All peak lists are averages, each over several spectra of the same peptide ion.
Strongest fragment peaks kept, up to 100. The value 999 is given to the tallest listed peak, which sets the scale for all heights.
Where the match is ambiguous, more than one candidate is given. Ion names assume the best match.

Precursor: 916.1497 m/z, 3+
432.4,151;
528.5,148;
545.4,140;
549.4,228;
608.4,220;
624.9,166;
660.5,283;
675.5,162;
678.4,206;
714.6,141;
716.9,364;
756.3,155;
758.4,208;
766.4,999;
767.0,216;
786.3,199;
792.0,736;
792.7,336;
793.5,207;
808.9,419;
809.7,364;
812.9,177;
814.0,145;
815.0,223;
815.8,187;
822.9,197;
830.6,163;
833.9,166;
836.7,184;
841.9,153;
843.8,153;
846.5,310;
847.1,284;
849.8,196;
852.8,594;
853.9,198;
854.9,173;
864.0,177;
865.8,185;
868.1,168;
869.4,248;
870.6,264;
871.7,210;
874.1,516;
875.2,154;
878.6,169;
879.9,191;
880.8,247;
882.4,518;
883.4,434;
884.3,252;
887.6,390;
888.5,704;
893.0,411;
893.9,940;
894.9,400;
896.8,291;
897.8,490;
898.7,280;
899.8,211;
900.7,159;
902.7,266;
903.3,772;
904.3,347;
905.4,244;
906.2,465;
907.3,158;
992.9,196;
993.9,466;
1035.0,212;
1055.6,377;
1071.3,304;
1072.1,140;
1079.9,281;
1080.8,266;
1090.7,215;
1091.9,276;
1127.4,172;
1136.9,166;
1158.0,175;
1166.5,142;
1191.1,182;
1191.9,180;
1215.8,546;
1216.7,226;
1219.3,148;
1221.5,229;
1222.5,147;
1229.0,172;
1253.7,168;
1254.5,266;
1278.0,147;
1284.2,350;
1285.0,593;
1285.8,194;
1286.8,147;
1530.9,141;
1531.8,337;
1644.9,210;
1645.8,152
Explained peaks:
y4+	432.4
y5+ +I	545.4
y8+ +GDI	830.6
y10+ +PQ	1055.6
y11+ +C[+57.0215]	1215.8
y11++	608.4
y13++ +LV	714.6
b3+ +[+304.2054]-EQI	675.5
b11++	716.9
b12+ +V	1531.8
b12++	766.4
b13++ +C[+57.0215]	846.5
b19++	1158.0
b6-H2O+	888.5
y11+ 13C	1216.7
Best match: [+304.2054]-EQIGSSENVALVC[+57.0215]PQGDIIGSLR (90%)
Mods: an iTRAQ 8-plex tag on the N-terminus and carbamidomethylation on C13; Chemical formula: C109[13C]7H196N33[15N]O40S; Intensity explained: 18%; From protein: ATP sulfurylase 2 (APS2, Q43870); Location: 158-180; Protein's organism: Arabidopsis thaliana

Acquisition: Sample origin: Arabidopsis thaliana. Peptides were fragmented with CID. Expect fragment mass errors of up to 0.5 m/z.